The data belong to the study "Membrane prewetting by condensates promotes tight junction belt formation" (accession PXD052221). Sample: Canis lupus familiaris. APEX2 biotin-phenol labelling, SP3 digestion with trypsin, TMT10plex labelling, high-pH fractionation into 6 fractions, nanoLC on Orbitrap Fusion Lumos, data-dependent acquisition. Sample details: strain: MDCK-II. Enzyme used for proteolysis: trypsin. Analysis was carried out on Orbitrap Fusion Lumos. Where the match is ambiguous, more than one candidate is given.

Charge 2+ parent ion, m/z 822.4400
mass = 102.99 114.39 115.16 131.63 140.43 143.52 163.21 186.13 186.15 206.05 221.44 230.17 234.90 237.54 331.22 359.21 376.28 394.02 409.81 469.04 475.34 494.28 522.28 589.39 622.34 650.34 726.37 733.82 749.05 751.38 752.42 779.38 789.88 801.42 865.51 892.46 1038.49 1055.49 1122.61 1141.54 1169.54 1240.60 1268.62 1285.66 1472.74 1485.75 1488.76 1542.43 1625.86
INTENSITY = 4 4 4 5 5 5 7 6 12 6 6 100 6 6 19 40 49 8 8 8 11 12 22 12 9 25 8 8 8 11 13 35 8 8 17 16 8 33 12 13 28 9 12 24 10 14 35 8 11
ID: (tmt)-EYQELM(diox)NVK(tmt) (highly likely, 90%)
Mods: a TMT 6/10/11-plex tag on the N-terminus, dioxidation on M6 and a TMT 6/10/11-plex tag on K9
Chemical formula: C66[13C]8H120N14[15N]2O23S
Monoisotopic mass: 1642.8642 Da
Mass error: +0.8 ppm
Bonds covered: 8 of 8
Residues whose order the peaks leave open: none
Peaks accounted for: tag ion = 230.17, y_1+ = 376.28, b_1+ = 359.21, b_4+ = 779.38, b_6+ = 1055.49, b_7+ = 1169.54, b_3+ = 650.34, y_8+ = 1285.66, b_2+ = 522.28, a_1+ = 331.22, y_5+ = 865.51, b_5+ = 892.46, a_7+ = 1141.54, y_4+ = 752.42, a_2+ = 494.28, y_7+ = 1122.61, y_3+ = 589.39, y_2+ = 475.34, a_4+ = 751.38, a_3+ = 622.34